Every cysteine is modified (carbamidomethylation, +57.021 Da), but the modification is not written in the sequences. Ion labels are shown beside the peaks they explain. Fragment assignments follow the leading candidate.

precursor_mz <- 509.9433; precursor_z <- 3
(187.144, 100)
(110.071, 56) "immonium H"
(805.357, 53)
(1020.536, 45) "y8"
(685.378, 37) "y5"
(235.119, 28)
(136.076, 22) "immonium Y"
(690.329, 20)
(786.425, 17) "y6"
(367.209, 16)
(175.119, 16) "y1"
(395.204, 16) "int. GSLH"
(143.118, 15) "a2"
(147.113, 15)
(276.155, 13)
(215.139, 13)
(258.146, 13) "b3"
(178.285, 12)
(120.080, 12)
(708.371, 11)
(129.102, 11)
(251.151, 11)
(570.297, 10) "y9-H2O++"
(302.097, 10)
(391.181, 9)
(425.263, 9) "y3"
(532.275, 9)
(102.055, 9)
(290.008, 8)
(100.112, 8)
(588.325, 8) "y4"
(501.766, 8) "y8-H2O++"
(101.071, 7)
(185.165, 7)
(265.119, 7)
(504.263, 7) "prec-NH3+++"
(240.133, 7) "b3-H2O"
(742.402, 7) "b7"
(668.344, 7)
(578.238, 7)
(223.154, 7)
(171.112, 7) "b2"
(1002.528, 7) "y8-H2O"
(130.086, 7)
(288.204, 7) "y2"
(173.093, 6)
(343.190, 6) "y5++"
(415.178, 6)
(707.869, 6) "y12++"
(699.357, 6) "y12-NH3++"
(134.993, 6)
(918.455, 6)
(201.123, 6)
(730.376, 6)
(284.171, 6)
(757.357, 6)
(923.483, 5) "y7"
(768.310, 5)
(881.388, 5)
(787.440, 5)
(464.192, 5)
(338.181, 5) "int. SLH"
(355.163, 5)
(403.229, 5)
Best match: LGSLHPHTPYHIR (confidence 99%)
Modified residues: none
Chemical formula: C70H106N22O17
Calculated mass: 1526.8106 Da
Intensity explained: 41%
Backbone bonds with an ion: 11 of 12
Protein: Tyrosine-protein kinase receptor UFO (AXL, P30530)
Location: 296-308
Taxon: Homo sapiens

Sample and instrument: This sample is of Homo sapiens origin. The sample: material: conditioned medium; strain: follower subpopulation. Proteins were digested with trypsin. Instrument and fragmentation method: Thermo Orbitrap Fusion Lumos Tribrid, HCD.